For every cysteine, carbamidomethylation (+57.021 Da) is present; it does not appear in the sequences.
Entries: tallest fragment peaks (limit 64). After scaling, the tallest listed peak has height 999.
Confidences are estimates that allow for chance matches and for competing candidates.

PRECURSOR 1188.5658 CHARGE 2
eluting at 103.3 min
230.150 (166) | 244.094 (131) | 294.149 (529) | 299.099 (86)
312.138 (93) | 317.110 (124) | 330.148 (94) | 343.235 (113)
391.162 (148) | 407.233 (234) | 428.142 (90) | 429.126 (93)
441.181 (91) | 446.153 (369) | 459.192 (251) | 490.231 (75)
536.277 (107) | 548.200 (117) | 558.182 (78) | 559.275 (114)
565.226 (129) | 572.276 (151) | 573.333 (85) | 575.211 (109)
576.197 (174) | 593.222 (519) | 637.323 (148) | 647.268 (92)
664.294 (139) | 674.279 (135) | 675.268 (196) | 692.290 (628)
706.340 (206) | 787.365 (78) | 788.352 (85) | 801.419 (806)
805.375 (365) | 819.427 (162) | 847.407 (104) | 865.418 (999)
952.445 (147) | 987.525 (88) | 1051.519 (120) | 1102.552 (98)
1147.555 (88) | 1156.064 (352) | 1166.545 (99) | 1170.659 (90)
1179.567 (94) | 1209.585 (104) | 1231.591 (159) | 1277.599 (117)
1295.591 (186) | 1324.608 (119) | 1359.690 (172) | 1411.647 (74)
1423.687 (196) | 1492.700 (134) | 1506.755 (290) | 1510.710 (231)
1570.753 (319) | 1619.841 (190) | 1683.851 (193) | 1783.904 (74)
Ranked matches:
  N(deam)SNEFVIFKEDSVPMTEIM(ox)K selected as M+1 (65%)
  NSN(deam)EFVIFKEDSVPMTEIM(ox)K selected as M+1 (25%)
Explained peaks, assuming the first: 230.150 y2-CH4SO, 244.094 internal NE, 294.149 y2, 299.099 b3-H2O, 312.138 internal PMT-H2O, 317.110 b3, 330.148 internal PMT, 343.235 y3-CH4SO, 391.162 internal NEF, 407.233 y3, 428.142 b4-H2O, 429.126 b4-NH3, 446.153 b4, 459.192 internal PMTE, 490.231 internal NEFV, 536.277 y4, 565.226 a5, 572.276 internal PMTEI, 575.211 b5-H2O, 576.197 b5-NH3, 593.222 b5, 637.323 y5, 664.294 a6, 674.279 b6-H2O, 675.268 b6-NH3, 692.290 b6, 787.365 b7-H2O, 788.352 b7-NH3, 801.419 y7-CH4SO, 805.375 b7, 847.407 y7-H2O, 865.418 y7, 952.445 b8, 987.525 y9-CH4SO, 1051.519 y9, 1102.552 y10-CH4SO, 1156.064 precursor-CH4SO++, 1166.545 y10, 1209.585 b10, 1231.591 y11-CH4SO, 1295.591 y11, 1324.608 b11, 1359.690 y12-CH4SO, 1411.647 b12, 1423.687 y12, 1492.700 b13-H2O, 1506.755 y13-CH4SO, 1510.710 b13, 1570.753 y13, 1619.841 y14-CH4SO, 1683.851 y14

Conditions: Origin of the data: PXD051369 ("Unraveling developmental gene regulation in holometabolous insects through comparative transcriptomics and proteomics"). The sample material stems from Bombyx mori. Experimental condition: material: whole animal; time: pupa, day 3 post-pupation; stage: pupa. The peptides result from digestion with trypsin. Precursors were fragmented using HCD; instrument: Orbitrap Exploris 480.